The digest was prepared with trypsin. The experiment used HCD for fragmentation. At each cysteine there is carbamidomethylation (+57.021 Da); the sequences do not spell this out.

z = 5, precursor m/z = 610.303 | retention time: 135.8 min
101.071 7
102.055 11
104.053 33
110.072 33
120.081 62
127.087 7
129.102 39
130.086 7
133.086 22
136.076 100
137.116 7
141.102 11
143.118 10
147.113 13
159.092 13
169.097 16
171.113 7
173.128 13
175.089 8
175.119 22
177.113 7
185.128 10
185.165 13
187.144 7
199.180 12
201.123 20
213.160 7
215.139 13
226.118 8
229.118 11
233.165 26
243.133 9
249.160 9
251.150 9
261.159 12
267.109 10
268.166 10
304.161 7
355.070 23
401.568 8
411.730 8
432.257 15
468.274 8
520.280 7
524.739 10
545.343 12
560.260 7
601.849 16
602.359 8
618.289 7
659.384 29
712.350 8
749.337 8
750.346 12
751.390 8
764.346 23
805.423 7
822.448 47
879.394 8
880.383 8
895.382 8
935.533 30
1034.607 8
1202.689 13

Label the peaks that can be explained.
102.055 imm E | 104.053 imm M | 110.072 imm H | 136.076 imm Y | 141.102 PA-CO internal | 143.118 AV-CO internal | 169.097 PA internal | 171.113 AV internal | 175.119 y1 | 185.165 VL-CO internal | 213.160 VL internal | 215.139 IE-CO internal | 243.133 IE internal | 251.150 HL internal | 267.109 HE internal | 268.166 PAV internal | 304.161 y2 | 401.568 y10^3 | 411.730 y6^2 | 432.257 y3 | 468.274 y7^2 | 520.280 b4 | 545.343 y4 | 601.849 y10^2 | 659.384 y5 | 764.346 b6 | 805.423 y6-NH3 | 822.448 y6 | 895.382 b7 | 935.533 y7 | 1034.607 y8 | 1202.689 y10

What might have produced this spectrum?
* YDKIEDMAMMTHLHEPAVLYNLKER 0.99

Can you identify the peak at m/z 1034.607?
The peak at m/z 1034.607 is y8: the last 8 residues (VLYNLKER), charge 1+.

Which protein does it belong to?
Myosin-2 (MYH2, Q9UKX2), residues 85 to 109; the same sequence is also encoded elsewhere (other genes: 2).

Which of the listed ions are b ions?
b4, b6 and b7.

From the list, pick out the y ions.
y1, y2, y3, y4, y5, y6, y7, y8 and y10.